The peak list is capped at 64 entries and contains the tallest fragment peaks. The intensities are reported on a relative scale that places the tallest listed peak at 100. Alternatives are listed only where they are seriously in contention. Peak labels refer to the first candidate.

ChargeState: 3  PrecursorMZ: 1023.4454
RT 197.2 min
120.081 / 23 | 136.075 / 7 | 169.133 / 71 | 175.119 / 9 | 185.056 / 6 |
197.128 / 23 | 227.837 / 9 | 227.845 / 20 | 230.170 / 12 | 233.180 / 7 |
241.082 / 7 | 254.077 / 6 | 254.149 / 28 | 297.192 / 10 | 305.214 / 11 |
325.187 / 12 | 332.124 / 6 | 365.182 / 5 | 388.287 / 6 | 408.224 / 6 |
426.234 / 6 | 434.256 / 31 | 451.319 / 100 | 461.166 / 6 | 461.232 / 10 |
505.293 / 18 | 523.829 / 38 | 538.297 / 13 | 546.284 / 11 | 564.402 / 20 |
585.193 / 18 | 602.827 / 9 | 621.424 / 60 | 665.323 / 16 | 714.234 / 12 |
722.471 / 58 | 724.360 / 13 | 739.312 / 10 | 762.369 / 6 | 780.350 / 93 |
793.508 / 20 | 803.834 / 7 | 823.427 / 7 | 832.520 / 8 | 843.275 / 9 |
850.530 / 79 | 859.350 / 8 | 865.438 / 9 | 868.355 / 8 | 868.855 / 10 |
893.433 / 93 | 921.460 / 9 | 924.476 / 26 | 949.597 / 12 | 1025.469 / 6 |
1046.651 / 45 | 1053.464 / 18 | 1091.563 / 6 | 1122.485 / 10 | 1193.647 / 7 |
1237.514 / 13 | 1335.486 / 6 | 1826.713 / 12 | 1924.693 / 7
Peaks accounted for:
  451.319 y(1)
  564.402 y(2)
  621.424 y(3)
  722.471 y(4)
  793.508 y(5)
  850.530 y(6)
  949.597 y(7)
  1046.651 y(8)
  523.829 y(8)^2+
  434.256 b(1)
  505.293 b(2)
  665.323 b(3)
  780.350 b(4)
  893.433 b(5)
  1053.464 b(6)
  1335.486 b(8)
  832.520 y(6)-H2O
  1122.485 b(7)-H3PO4
  1237.514 b(8)-H3PO4
  1924.693 b(13)-H3PO4
  865.438 a(5)
  1025.469 a(6)
  169.133 internal PV-CO
  197.128 internal PV
  254.149 internal PVG
  325.187 internal PVGA
  426.234 internal PVGAT
  120.081 F immonium
  305.214 cleaved tag
Interpretation: (+304.21)-EAC(+57.02)DLC(+57.02)S(+79.97)DFS(+79.97)DEEPVGATGIK(+304.21)
Confidence: secure
Chemical formula: C110[13C]14H198N26[15N]4O51P2S2
Calculated mass: 3067.3090 Da
Protein match: DNA excision repair protein ERCC-6-like 2 (ERCC6L2, Q5T890)
Organism: Homo sapiens
Neutral mass: 3067.314 Da

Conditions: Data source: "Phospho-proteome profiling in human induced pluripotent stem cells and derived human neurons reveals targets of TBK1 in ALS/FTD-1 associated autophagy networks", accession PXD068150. Sample: Homo sapiens. Sample conditions: method: TMTpro 18-plex, Orbitrap HCD MS2. The proteins underwent trypsin digestion. Precursor fragmentation: HCD.